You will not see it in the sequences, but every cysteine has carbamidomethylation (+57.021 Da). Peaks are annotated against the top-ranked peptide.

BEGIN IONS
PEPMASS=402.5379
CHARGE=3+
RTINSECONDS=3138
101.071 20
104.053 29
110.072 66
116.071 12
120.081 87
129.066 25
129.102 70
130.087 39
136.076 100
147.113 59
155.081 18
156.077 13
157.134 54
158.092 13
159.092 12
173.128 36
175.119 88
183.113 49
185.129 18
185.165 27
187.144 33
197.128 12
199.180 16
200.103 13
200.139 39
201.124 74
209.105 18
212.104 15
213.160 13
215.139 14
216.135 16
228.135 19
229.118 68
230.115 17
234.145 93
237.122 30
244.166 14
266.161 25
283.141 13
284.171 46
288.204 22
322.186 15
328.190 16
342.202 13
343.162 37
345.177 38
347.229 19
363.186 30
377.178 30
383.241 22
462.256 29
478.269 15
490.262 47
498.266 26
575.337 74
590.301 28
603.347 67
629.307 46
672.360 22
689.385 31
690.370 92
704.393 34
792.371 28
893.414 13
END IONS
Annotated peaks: imm. M 104.053, imm. H 110.072, y1-H2O 129.102, y1-NH3 130.087, imm. Y 136.076, y1 147.113, a2 157.134, b2 185.129, int AGA 200.103, int GAT-H2O 212.104, int GAT 230.115, y2-H2O 266.161, y2 284.171, y3 383.241, y4 498.266, y5 629.307, y6 792.371, y7 893.414
Call: LAGATYMDVHK, probability 99%
Formula: C53H84N14O16S
Precursor error: +0.7 ppm
Explained intensity: 31%
Observed mass: 1204.592 Da

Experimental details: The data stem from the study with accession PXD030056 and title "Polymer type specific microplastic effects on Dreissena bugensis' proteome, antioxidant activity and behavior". The biological material was derived from Dreissena rostriformis bugensis. Conditions of this sample: material: digestive gland. The peptides come from proteins digested with trypsin. Acquisition was done on Q Exactive HF-X.